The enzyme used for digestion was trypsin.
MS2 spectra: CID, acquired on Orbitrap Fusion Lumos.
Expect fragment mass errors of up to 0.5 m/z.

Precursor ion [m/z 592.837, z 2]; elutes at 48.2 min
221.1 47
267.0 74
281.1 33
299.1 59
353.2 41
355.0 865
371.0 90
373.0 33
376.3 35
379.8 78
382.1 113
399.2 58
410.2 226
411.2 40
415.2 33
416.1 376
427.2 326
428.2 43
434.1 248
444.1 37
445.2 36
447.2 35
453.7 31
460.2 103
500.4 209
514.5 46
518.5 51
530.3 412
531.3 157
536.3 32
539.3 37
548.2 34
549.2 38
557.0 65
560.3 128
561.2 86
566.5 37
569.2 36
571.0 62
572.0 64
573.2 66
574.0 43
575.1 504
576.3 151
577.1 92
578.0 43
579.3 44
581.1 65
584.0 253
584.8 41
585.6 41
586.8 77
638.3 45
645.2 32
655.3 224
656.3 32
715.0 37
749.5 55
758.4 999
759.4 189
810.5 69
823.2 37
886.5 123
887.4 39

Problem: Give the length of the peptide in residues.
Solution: Length: 10 residues.

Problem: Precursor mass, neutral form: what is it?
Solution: First m/z − 1.00728, then × 2: 1183.659 Da.

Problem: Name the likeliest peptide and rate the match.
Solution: GQIGAPMPGK(tmt)
P(correct): 99%

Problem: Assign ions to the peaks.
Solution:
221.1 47 unknown
267.0 74 unknown
281.1 33 b3-H2O
299.1 59 b3
353.2 41 unknown
355.0 865 unknown
371.0 90 unknown
373.0 33 unknown
376.3 35 y1
379.8 78 unknown
382.1 113 unknown
399.2 58 a5
410.2 226 b5-NH3
411.2 40 b5-NH3 iso1
415.2 33 unknown
416.1 376 unknown
427.2 326 b5
428.2 43 b5 iso1
434.1 248 unknown
444.1 37 unknown
445.2 36 unknown
447.2 35 unknown
453.7 31 unknown
460.2 103 unknown
500.4 209 y8++
514.5 46 unknown
518.5 51 unknown
530.3 412 y3
531.3 157 y3 iso1
536.3 32 unknown
539.3 37 unknown
548.2 34 unknown
549.2 38 unknown
557.0 65 unknown
560.3 128 unknown
561.2 86 unknown
566.5 37 unknown
569.2 36 unknown
571.0 62 unknown
572.0 64 unknown
573.2 66 unknown
574.0 43 unknown
575.1 504 unknown
576.3 151 unknown
577.1 92 unknown
578.0 43 unknown
579.3 44 unknown
581.1 65 unknown
584.0 253 prec-H2O++
584.8 41 unknown
585.6 41 unknown
586.8 77 unknown
638.3 45 b7-NH3
645.2 32 unknown
655.3 224 b7
656.3 32 b7 iso1
715.0 37 unknown
749.5 55 unknown
758.4 999 y5
759.4 189 y5 iso1
810.5 69 unknown
823.2 37 unknown
886.5 123 y7
887.4 39 y7 iso1

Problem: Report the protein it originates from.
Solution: Pyruvate carboxylase, mitochondrial (PC, P11498), residues 1110 to 1119.

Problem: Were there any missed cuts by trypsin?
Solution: Missed cleavages: none.

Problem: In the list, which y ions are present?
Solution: y1, y3, y5, y7 and y8.